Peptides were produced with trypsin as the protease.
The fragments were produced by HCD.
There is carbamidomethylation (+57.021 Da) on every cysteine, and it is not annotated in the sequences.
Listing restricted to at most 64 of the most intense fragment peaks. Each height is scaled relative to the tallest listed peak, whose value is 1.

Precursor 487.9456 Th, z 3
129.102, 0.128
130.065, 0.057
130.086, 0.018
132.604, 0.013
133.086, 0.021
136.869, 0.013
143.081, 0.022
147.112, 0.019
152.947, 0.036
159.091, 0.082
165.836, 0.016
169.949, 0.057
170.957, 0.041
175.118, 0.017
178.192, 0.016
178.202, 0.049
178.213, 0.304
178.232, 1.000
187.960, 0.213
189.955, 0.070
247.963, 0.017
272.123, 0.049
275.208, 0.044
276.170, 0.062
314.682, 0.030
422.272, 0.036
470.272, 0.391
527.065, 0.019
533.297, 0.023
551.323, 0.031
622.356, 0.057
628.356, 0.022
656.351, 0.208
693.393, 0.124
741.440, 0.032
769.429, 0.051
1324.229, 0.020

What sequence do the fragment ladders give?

The 3+ precursor ion, m/z 487.9456, has neutral mass 1460.815 Da.

The y ions, taken from the C-terminus, build up from water plus a proton (19.018):
y1 147.112: +128.094 = K
y2 275.208: +128.096 = K
y3 422.272: +147.064 = F
y4 551.323: +129.051 = E
y5 622.356: +71.033 = A
y6 693.393: +71.037 = A
From the end of the y ladder to the whole peptide (MH+): 768.43 = an open gap

b series (read from the N-terminus; start 1.007, a proton):
b ion 470.272: +469.265 = an open gap
b ion 656.351: +186.079 = W
b ion 769.429: +113.078 = L/I

Sequence with mass gaps: [469.265 Da]WLAAEFKK. L is written for L/I.

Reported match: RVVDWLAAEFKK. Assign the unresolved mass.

RVVD accounts for the 469.265 gap (calc. 469.265).
The whole peptide comes to 1460.814 Da, against 1460.815 measured.

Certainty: confident
Peaks accounted for: 129.102 y1-H2O | 130.086 y1-NH3 | 147.112 y1 | 159.091 immonium W | 272.123 internal AAE | 275.208 y2 | 422.272 y3 | 470.272 b4 | 551.323 y4 | 622.356 y5 | 628.356 a5 | 656.351 b5 | 693.393 y6 | 741.440 a6 | 769.429 b6